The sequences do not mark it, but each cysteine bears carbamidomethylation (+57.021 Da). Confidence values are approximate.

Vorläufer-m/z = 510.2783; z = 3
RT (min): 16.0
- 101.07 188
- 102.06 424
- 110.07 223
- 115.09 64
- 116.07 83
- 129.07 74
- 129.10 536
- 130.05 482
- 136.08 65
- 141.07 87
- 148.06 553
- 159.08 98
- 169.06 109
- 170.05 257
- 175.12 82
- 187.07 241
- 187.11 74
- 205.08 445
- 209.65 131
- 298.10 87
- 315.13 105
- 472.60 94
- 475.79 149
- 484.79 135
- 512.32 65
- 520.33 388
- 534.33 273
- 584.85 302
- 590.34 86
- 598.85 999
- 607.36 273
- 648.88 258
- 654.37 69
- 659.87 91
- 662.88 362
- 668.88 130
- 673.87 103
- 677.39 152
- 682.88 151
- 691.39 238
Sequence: KNRQRAITVEQGE
How sure: very likely, 90%
Chemical formula: C62H109N23O22
Calculated monoisotopic mass: 1527.8118 Da
Explained intensity: 56%
Bond coverage: 5 of 12
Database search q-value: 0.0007
Residues the ladder does not order: K1-T8
Ions assigned: 101.07 is imm. Q, 102.06 is imm. E, 130.05 is y1-H2O, 148.06 is y1, 187.07 is y2-H2O, 205.08 is y2, 315.13 is y3-H2O, 475.79 is b8-H2O++, 484.79 is b8++, 534.33 is b9++, 590.34 is b10-NH3++, 598.85 is b10++, 654.37 is b11-NH3++, 662.88 is b11++, 682.88 is b12-NH3++, 691.39 is b12++

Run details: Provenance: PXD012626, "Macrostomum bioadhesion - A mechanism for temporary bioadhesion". Derived from Macrostomum lignano. Sample conditions: strain: DV1; material: tail tissue; extract: deglycosylated. Proteins were cut into peptides with Lys-N. The mass spectrometer used was Q Exactive, with HCD as the fragmentation method.